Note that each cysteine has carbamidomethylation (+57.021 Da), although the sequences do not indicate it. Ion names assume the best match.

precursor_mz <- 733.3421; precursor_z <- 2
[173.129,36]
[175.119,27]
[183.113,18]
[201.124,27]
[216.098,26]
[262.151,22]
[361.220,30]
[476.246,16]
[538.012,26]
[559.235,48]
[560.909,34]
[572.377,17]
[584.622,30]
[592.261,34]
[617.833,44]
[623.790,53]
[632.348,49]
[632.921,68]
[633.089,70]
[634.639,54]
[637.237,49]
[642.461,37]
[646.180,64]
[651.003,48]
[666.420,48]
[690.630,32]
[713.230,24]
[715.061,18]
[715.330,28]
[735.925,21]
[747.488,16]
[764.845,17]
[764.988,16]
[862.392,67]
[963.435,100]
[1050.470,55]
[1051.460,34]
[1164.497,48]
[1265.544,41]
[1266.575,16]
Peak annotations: a(2) 173.129; y(1) 175.119; b(2)-H2O 183.113; b(2) 201.124; y(2) 262.151; y(3) 361.220; y(4) 476.246; b(7)-H2O 715.330; y(7) 862.392; y(8) 963.435; y(9) 1050.470
Leading candidate: VTTNSTEQEDVSR
Conf.: 0.99
Monoisotopic mass: 1464.6692 Da
Precursor mass error: +0.3 ppm
Explained intensity: 28%
Cleavages seen: 8 of 12
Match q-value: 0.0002
Source protein: Membrane transporter protein, putative (Tb05.3C6.550, Q582C2)
Residues: 508-520
Organism: Trypanosoma brucei
Residues whose order the peaks leave open: V1-T2, T3-N4, E7-E9

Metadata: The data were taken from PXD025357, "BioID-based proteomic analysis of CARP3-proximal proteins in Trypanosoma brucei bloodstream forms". Biological source: Trypanosoma brucei. Recorded for this sample: material: cells; time: bloodstream form. Peptides were produced with trypsin as the protease. Which instrument? Q Exactive. Processing: isotope clusters collapsed and converted to charge 1; other peaks left as measured.